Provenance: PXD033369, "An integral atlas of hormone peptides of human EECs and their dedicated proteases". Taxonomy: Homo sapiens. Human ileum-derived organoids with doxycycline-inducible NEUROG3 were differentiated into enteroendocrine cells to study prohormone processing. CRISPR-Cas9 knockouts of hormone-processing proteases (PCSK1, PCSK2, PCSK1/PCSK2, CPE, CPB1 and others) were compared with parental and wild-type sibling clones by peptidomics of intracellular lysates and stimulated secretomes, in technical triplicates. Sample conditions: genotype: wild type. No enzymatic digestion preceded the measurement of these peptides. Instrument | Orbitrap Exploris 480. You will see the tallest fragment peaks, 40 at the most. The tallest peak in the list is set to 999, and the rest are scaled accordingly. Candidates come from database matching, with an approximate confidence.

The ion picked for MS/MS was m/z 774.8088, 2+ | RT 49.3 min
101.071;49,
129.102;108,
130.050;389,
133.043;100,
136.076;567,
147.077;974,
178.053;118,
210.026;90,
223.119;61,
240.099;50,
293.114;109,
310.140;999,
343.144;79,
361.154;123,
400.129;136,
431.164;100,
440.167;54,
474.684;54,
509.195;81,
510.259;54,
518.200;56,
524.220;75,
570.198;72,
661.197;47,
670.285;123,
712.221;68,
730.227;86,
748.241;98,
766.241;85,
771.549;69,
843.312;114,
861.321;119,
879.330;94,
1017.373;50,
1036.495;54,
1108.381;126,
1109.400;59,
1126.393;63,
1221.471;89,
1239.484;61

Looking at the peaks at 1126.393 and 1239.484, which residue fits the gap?
A gap of 113.091 fits leucine or isoleucine (L/I), residue mass 113.084.

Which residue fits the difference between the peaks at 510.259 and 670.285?
Between the peaks lies a gap of 160.026, matching cysteine (C) with carbamidomethylation, for which the residue mass is 160.031.

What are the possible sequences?
EQC(cam)C(cam)TSIC(cam)SLYQ
Estimated probability: 99%

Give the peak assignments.
| m/z | ion |
|---|---|
| 147.077 | y_1 +Q |
| 310.140 | y_2 +Y |
| 510.259 | y_4 +SL |
| 670.285 | y_5 +C(cam) |
| 766.241 | b_6 |
| 879.330 | b_7 +I |
| 1126.393 | b_9 +C(cam)S |
| 1239.484 | b_10 +L |
| 130.050 | y_1-17 |
| 293.114 | y_2-17 |
| 240.099 | b_2-18 |
| 400.129 | b_3-18 |
| 661.197 | b_5-18 |
| 748.241 | b_6-18 |
| 861.321 | b_7-18 |
| 1108.381 | b_9-18 |
| 1221.471 | b_10-18 |
| 343.144 | SIC(cam)-18 internal |
| 361.154 | SIC(cam) internal |
| 524.220 | C(cam)SLY internal |
| 101.071 | imm(Q) |
| 133.043 | imm(C(cam)) |
| 136.076 | imm(Y) |

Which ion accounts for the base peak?
Peak at m/z 310.140, assigned y_2: the last 2 residues (YQ), charge 1+.

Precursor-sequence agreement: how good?
The deviation from the calculated m/z of 774.8100 is -1.6 ppm.

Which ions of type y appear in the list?
y1, y2, y4 and y5.

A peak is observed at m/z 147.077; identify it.
What appears at m/z 147.077 is y_1, namely the last residue (Q), charge 1+.